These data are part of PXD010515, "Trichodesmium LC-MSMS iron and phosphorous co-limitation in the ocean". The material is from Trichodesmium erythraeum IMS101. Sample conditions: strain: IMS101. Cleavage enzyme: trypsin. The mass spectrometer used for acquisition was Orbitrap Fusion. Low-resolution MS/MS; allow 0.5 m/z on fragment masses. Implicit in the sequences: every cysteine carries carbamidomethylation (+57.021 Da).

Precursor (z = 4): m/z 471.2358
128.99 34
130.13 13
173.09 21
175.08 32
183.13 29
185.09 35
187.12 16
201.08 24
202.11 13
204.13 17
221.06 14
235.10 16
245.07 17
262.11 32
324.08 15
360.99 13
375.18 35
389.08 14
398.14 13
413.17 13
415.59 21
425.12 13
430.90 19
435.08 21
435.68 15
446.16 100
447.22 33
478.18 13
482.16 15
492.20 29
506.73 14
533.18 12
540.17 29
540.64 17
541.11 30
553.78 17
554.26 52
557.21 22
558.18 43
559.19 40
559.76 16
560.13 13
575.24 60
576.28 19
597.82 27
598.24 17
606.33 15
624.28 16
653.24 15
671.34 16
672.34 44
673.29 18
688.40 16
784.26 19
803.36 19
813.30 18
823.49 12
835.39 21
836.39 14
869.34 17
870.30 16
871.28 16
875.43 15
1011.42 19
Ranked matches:
1. DPLSSHPHHADIEALSR	firm, 99%
Modified residues: none | Molecular formula: C80H124N26O27 | Calculated monoisotopic mass: 1880.9129 Da | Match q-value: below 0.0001 | Neutral mass: 1880.914 Da | Residues whose order the peaks leave open: D1-P2, L3-S4, S5-H8, H9-A10
Marked peaks: 175.08 y1+; 262.11 y2+; 375.18 y3+; 446.16 y4+; 575.24 y5+; 688.40 y6+; 803.36 y7+; 1011.42 y9+; 506.73 y9++; 835.39 y15++; 413.17 b4+; 540.17 b10++; 597.82 b11++; 245.07 y2-NH3+; 671.34 y6-NH3+; 482.16 b5-H2O+; 185.09 a2+; 557.21 y5-H2O+ or y15+++; 447.22 y4+ isotope; 576.28 y5+ isotope